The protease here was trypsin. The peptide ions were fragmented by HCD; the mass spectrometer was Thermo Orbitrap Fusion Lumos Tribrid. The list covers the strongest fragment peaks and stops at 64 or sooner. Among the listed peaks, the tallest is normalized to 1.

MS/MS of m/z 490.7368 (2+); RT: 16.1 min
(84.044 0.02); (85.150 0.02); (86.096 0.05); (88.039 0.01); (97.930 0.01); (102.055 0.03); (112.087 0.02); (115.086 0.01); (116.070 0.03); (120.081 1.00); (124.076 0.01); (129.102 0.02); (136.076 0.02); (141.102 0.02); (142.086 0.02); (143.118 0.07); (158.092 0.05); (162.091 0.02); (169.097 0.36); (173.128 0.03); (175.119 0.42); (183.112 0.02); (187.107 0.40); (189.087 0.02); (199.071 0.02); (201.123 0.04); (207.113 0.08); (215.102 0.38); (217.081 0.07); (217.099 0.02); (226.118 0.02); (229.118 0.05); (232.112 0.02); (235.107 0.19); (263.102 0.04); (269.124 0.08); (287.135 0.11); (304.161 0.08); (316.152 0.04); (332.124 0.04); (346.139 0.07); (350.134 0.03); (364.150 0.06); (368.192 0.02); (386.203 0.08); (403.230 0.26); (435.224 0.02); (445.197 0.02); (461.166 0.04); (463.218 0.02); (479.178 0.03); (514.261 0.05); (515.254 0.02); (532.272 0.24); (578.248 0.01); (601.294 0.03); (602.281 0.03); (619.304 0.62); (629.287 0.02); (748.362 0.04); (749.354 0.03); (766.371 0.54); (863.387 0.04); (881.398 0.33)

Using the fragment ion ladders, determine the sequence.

With a charge of 2+, the precursor at m/z 490.7368 amounts to 979.459 Da as a neutral molecule.

Reading the y ions from the C-terminus, with water plus a proton (19.018) as the start:
y1 175.119: +156.101 = R
y2 304.161: +129.042 = E
y3 403.230: +99.069 = V
y4 532.272: +129.042 = E
y5 619.304: +87.032 = S
y6 766.371: +147.067 = F
y7 881.398: +115.027 = D
Gap from the last y ion to MH+: 99.07 = V

From a start of one proton (1.007), the b ions read from the N-terminal end:
b2 215.102: +214.095 = a mass that would fit D + V
b(n) 578.248: +363.146 = residues not identified by this step
From the last b ion up to MH+ less water: 384.21 = residues not identified by this step

The peptide comes out as VDFSEVER, calculated mass 979.461 Da.

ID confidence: 99%
Assigned peaks: Imm-E-H2O = 84.044, Imm-D = 88.039, Imm-E = 102.055, Imm-R-NH3 = 112.087, Imm-F = 120.081, y_1-NH3 = 158.092, y_1 = 175.119, a_2 = 187.107, internal-SE-CO = 189.087, internal-SE-H2O = 199.071, internal-EV-CO = 201.123, internal-FS-CO = 207.113, b_2 = 215.102, internal-SE = 217.081, internal-EV = 229.118, internal-FS = 235.107, internal-DF = 263.102, y_2-NH3 = 287.135, y_2 = 304.161, internal-SEV = 316.152, internal-DFS-H2O = 332.124, internal-FSE-H2O = 346.139, internal-DFS = 350.134, internal-FSE = 364.150, y_3-NH3 = 386.203, y_3 = 403.230, internal-FSEV = 463.218, internal-DFSE = 479.178, y_4-H2O = 514.261, y_4 = 532.272, b_5 = 578.248, y_5-H2O = 601.294, y_5-NH3 = 602.281, y_5 = 619.304, y_6-H2O = 748.362, y_6 = 766.371, y_7-H2O = 863.387, y_7 = 881.398